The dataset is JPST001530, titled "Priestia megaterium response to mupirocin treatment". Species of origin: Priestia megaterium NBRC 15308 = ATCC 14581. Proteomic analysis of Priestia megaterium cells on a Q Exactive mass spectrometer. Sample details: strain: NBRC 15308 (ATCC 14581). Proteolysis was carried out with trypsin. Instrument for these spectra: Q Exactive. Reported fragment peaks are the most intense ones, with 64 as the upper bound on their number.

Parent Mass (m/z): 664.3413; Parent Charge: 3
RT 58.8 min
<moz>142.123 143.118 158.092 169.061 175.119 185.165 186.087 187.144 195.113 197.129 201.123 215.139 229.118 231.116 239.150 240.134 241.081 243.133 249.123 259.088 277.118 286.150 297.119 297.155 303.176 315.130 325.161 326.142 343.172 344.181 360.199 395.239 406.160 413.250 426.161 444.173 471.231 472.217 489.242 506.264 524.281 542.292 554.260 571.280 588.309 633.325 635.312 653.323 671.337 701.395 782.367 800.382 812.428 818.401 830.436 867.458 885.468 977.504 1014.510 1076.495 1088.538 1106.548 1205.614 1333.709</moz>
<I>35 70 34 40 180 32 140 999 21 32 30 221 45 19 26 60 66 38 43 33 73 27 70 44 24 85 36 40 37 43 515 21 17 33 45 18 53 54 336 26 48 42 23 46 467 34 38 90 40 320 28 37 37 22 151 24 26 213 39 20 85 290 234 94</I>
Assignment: TLEEGQKVEFEIVEGQR, probability 0.99
Precursor error: +0.7 ppm; Organism: Priestia megaterium; Precursor neutral mass: 1990.002 Da; Stretches of unproven order: T1-L2, E4-Q6
Fragment annotation: y1 175.119, y2 303.176, y3 360.199, y4 489.242, y5 588.309, y6 701.395, y7 830.436, y8 977.504, y9 1106.548, y10 1205.614, y11 1333.709, b2 215.139, b3 344.181, b8 885.468, b9 1014.510, y1-17 158.092, y2-17 286.150, y3-17 343.172, y4-18 471.231, y4-17 472.217, y5-17 571.280, y7-18 812.428, y9-18 1088.538, b2-18 197.129, b8-18 867.458, a2 187.144, GQ internal 186.087, VE-28 internal 201.123, VE internal 229.118, LE internal 243.133, EF-28 internal 249.123, EF internal 277.118, EGQ-18 internal 297.119, EGQ internal 315.130, EFE internal 406.160, GQKV internal 413.250, EEGQ internal 444.173